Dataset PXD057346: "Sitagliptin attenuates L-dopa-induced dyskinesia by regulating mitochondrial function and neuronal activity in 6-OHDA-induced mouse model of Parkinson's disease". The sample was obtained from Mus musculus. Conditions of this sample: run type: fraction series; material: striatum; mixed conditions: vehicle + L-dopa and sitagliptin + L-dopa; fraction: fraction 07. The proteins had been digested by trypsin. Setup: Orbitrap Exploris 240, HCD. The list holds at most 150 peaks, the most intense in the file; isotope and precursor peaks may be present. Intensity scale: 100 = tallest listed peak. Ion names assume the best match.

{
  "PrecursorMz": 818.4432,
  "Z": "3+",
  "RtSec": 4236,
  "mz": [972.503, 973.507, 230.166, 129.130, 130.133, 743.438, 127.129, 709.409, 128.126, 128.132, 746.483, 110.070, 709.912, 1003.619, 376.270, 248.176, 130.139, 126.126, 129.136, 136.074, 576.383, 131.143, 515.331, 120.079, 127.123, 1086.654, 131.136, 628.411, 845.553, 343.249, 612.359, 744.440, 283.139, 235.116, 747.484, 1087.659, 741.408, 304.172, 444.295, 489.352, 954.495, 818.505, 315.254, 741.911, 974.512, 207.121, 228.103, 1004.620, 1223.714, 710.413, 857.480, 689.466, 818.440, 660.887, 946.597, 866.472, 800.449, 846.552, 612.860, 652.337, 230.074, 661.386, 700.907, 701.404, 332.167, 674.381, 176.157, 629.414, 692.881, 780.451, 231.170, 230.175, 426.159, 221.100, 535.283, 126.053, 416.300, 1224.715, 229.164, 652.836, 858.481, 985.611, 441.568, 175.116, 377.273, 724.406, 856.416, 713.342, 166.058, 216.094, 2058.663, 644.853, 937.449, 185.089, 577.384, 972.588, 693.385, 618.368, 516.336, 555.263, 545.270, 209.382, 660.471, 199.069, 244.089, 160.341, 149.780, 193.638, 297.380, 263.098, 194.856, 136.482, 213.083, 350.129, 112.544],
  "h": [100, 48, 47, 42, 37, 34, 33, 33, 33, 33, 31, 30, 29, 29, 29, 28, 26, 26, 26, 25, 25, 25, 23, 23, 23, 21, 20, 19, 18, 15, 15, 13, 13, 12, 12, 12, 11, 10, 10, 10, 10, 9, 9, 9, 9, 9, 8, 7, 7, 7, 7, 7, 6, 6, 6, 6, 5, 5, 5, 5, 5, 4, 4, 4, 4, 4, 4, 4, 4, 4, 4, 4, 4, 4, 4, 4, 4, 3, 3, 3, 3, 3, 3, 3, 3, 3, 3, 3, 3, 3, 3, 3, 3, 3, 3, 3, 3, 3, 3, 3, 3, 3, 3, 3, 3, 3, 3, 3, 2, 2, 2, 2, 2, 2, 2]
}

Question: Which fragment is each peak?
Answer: y1 (376.27); y2 (489.35); y3 (576.38); y4 (689.47); y5 (746.48); y6 (845.55); y7 (946.60); y8 (1003.62); y11^2 (692.88); y12^2 (741.41); b1 (343.25); b2 (444.30); b3 (515.33); b4 (628.41); b5 (743.44); b7 (857.48); b8 (972.50); b11^2 (652.34); y8-H2O (985.61); y9-CH4SO (1086.65); y10-CH4SO (1223.71); y11-CH4SO^2 (660.89); y12-CH4SO^2 (709.41); b8-H2O (954.50); a1 (315.25); a2 (416.30); precursor^3 (818.44); int DP-CO (185.09); int PH-CO (207.12); int DP (213.08); int DGG (230.07); int PH (235.12); int PPH (332.17); imm(H) (110.07); tag ion (230.17); reporter (126.13); reporter (127.12); reporter (127.13); reporter (128.13); reporter (128.13); reporter (129.13); reporter (129.14); reporter (130.13); reporter (130.14); reporter (131.14); reporter (131.14); tag ion iso1 (231.17); y1 iso1 (377.27); b3 iso1 (516.34); y3 iso1 (577.38); b4 iso1 (629.41); b11^2 iso1 (652.84); y11-CH4SO^2 iso1 (661.39); y11^2 iso1 (693.39); y12-CH4SO^2 iso1 (709.91); y12-CH4SO^2 iso2 (710.41); y12^2 iso1 (741.91); b5 iso1 (744.44); y5 iso1 (747.48); y6 iso1 (846.55); b7 iso1 (858.48); b8 iso1 (973.51); b8 iso2 (974.51); y8 iso1 (1004.62); y9-CH4SO iso1 (1087.66); y10-CH4SO iso1 (1224.72)

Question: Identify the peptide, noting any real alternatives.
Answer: [TMT6plex]-ITALDGGDPPHM[Oxidation]GTVGLSIK[TMT6plex]
Conf.: 99%

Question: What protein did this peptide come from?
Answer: Protocadherin-19 (Pcdh19, Q80TF3), residues 208 to 227.

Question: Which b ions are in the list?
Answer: b1, b2, b3, b4, b5, b7, b8 and b11.

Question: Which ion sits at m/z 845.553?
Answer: Assignment for m/z 845.553: y6, i.e. the last 6 residues (VGLSIK), charge 1+.